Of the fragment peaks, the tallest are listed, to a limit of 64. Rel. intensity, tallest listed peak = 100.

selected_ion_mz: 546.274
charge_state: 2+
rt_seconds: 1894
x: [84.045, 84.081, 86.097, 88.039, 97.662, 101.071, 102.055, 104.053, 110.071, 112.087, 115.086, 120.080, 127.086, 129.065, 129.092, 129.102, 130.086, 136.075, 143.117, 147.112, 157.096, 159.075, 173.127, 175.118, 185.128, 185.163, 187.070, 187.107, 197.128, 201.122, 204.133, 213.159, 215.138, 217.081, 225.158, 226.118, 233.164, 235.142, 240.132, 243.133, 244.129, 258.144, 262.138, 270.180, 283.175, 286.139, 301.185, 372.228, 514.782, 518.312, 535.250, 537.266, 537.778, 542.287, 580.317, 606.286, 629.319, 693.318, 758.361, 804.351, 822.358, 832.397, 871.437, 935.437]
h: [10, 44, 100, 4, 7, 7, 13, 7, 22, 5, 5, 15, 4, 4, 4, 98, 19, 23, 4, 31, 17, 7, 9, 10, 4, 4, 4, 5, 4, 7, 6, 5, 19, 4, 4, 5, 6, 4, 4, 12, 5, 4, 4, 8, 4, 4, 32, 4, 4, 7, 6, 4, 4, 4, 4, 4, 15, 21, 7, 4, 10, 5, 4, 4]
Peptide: GVLESASM[+15.9949]PGK (prob. 99%)
Theoretical neutral mass: 1090.5329 Da
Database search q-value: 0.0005
Order taken from the database: G1-V2, S7-M8
Fragment matches: y1 (147.112); y2 (204.133); y3 (301.185); y5 (535.250); y6 (606.286); y7 (693.318); y8 (822.358); y9 (935.437); b2 (157.096); b3 (270.180); y1-NH3 (130.086); y2-NH3 (187.107); y3-H2O (283.175); y6-CH4SO (542.287); y7-CH4SO (629.319); y8-CH4SO (758.361); y8-H2O (804.351); a2 (129.102); precursor-H2O^2 (537.266); int SA (159.075); int VL-CO (185.163); int VL (213.159); int LE-CO (215.138); int ES (217.081); int LE (243.133); Imm-E-H2O (84.045); Imm-K-NH3 (84.081); Imm-L/I (86.097); Imm-E (102.055); Imm-M (104.053)

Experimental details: Palaeoproteomic analysis of dental calculus from premodern commoners buried in an urban cemetery, used to identify dietary proteins and assess the accessibility of food items. Calculus from each individual was extracted separately, and EDTA and pellet fractions were analysed by LC-MS/MS alongside bone collagen stable isotope analysis. Sample details: organism: Homo sapiens; material: dental calculus (archaeological). Proteins were digested with trypsin. The instrument in this experiment was Q Exactive Plus; ions were fragmented by HCD.